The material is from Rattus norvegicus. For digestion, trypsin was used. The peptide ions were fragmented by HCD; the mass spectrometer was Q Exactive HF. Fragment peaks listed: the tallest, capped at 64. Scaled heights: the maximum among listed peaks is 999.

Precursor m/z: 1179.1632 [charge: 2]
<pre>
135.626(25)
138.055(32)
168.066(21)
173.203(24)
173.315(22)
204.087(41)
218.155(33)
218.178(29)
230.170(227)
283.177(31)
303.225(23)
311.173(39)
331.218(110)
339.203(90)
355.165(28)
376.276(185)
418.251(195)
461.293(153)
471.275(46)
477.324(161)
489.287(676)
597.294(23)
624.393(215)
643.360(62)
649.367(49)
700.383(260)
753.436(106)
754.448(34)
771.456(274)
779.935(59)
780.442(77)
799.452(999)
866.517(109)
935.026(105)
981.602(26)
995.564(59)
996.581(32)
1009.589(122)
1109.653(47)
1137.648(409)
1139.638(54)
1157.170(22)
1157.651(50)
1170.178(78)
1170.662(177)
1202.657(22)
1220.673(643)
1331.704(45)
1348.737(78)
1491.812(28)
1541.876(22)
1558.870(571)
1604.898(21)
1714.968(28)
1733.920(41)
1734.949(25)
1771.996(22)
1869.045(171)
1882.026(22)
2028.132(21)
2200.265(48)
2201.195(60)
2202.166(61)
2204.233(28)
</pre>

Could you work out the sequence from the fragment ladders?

The neutral mass calculated from the precursor m/z 1179.1632 and charge 2+ is 2356.312 Da.

With water plus a proton (19.018) as the starting point, the y ladder from the C-terminus reads:
y1 376.276: +357.258 = K(+229.16)
y2 477.324: +101.048 = T
y3 624.393: +147.069 = F
y4 753.436: +129.043 = E
y5 866.517: +113.081 = L/I
y6 995.564: +129.047 = E
y8 1220.673: +225.109 = a gap (could be P + Q, in either order)
y9 1348.737: +128.064 = Q
y11 1558.870: +210.133 = a gap (could be L/I + P, in either order)
y? 1714.968: +156.098 = a gap (could be R, or G + V, in either order)
y? 1771.996: +57.028 = G
y? 1869.045: +97.049 = P
The gap from the last y ion to the whole peptide (MH+) is 488.27, which corresponds to a gap (could be C(+57.02) + V, or M + Q, after taking off the terminal +229.16, in either order)

b series | from N-terminus | start H+ (1.007):
b1 331.218: +330.211 = T with the terminal +229.16
b2 418.251: +87.033 = S
b3 489.287: +71.036 = A
b5 643.360: +154.073 = a gap (could be G + P, in either order)
b6 700.383: +57.023 = G
b7 799.452: +99.069 = V
b9 1009.589: +210.137 = a gap (could be L/I + P, in either order)
b10 1137.648: +128.059 = Q
b? 1491.812: +354.164 = a gap (residues unknown)
b? 1604.898: +113.086 = L/I

Combined: [TMT6plex]-TSAPGGV[gap 210.137]Q[gap 225.109]ELEFTK[TMT6plex]. These steps give only the mass of each gap. Mass does not tell L from I, so L stands for either.

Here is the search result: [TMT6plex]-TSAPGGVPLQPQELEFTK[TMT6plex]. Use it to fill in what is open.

210.137 = PL (calculated 210.137)
225.109 = PQ (calculated 225.111)
Its calculated mass is 2356.304 Da, and the precursor gives 2356.312.

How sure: 99%
Assignments: 799.452 is b7, 489.287 is b3, 1220.673 is y8, 1558.870 is y11, 1137.648 is b10, 771.456 is a7, 700.383 is b6, 230.170 is cleaved tag, 624.393 is y3, 418.251 is b2, 376.276 is y1, 1869.045 is y15, 477.324 is y2, 461.293 is a3, 1009.589 is b9, 331.218 is b1, 866.517 is y5, 753.436 is y4, 935.026 is y15^2, 339.203 is internal-PLQ, 1348.737 is y9, 780.442 is y11^2+i, 643.360 is b5, 995.564 is y6, 779.935 is y11^2, 1109.653 is a10, 471.275 is b3-H2O, 1331.704 is y9-NH3, 1733.920 is b15, 311.173 is internal-PGGV, 355.165 is internal-PQE, 1714.968 is y13, 1491.812 is b13, 303.225 is a1, 1771.996 is y14, 1202.657 is y8-H2O, 1604.898 is b14